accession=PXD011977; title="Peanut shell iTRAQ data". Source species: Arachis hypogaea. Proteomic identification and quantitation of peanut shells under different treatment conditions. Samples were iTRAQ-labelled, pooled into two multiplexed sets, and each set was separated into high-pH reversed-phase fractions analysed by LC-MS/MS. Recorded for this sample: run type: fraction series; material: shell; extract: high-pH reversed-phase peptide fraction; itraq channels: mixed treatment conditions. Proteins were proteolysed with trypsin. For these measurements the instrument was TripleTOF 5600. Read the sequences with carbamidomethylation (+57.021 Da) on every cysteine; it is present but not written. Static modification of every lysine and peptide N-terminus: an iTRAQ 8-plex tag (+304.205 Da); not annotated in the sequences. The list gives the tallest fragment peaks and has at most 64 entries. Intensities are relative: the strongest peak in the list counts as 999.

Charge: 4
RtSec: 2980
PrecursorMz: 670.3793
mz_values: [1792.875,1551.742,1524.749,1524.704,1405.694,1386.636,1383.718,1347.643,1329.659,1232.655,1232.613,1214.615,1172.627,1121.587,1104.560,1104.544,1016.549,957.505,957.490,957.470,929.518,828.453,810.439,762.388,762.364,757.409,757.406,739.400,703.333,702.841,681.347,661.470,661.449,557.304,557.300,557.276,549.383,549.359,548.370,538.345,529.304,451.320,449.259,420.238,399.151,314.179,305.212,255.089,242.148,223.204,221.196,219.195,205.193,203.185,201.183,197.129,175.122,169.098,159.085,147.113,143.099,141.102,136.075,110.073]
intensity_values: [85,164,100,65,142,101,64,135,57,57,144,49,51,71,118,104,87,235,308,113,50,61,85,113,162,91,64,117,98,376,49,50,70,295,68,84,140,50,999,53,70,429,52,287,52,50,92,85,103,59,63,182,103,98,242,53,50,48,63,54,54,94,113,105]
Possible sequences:
#1 AHNFLEVGAASLLVGDLESK, fairly confident, 90%
Modifications: only the fixed ones
Molecular formula: C106[13C]14H196N30[15N]2O36
Theoretical neutral mass: 2677.4900 Da
Precursor mass error: -0.7 ppm
Intensity explained: 13%
Protein match: Uncharacterized protein (Ahy_A04g017196, A0A445DAB2)
Position in protein: 279-298
Taxon: Arachis hypogaea
Order taken from the database: A1-N3, F4-E6, V7-G8, A9-E18
Identified fragments:
Imm-H 110.073
intact tag 305.212
b3++ 314.179
y1 451.320
y2 538.345
b4-NH3 757.406
b6 1016.549
b8 1172.627
b11-H2O 1383.718
Probably co-isolated: DHISAEFQDGFLQIIIPK, 4+, precursor 670.63. Ions: y2 548.370, b2 557.300, b4 757.409, b5 828.453, b6 957.490, b7 1104.560, b8 1232.613, b9 1347.643, b11 1551.742, b13 1792.875